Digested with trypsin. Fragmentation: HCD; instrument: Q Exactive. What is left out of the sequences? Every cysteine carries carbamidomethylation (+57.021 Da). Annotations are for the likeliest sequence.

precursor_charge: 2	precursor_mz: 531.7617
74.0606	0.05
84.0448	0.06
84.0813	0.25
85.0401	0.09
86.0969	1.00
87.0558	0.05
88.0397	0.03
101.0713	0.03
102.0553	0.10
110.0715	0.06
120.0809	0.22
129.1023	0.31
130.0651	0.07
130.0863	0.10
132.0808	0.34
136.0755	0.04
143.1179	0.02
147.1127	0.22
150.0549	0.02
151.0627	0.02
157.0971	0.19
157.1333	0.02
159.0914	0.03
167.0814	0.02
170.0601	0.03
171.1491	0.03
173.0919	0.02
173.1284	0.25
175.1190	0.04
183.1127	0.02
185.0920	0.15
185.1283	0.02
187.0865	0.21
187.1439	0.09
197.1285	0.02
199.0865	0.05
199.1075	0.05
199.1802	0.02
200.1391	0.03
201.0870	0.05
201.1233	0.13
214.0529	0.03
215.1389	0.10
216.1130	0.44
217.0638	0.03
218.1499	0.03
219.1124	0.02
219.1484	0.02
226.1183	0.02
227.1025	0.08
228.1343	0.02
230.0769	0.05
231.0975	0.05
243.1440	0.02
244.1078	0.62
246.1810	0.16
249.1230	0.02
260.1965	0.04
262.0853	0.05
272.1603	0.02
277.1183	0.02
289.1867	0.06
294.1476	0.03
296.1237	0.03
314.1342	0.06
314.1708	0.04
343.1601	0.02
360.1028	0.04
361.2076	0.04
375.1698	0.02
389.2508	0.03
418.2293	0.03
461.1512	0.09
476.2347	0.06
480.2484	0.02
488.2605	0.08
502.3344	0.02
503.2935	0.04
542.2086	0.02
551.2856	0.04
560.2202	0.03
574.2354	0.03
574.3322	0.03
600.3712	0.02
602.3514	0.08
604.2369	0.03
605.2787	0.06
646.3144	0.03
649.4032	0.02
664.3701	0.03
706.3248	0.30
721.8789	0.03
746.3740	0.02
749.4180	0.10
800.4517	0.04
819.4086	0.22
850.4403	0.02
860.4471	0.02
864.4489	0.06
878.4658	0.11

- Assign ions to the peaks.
  147.1127	y1
246.1810	y2
361.2076	y3
476.2347	y4
605.2787	y5
706.3248	y6
819.4086	y7
244.1078	b2
129.1023	y1-H2O
130.0863	y1-NH3
216.1130	a2
360.1028	EDD internal
461.1512	TEDD internal
74.0606	imm(T)
84.0448	imm(E-H2O)
84.0813	imm(K-NH3)
86.0969	imm(L/I)
88.0397	imm(D)
102.0553	imm(E)
159.0914	imm(W)

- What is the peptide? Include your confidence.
  GWITEDDVK (99%)
Probable co-eluting peptide: SPEFALEAAK/2 at m/z 531.78, with b2 185.0920, y2 218.1499, y3 289.1867, b3 314.1342, y4 418.2293, y6 602.3514, y7 749.4180, y8 878.4658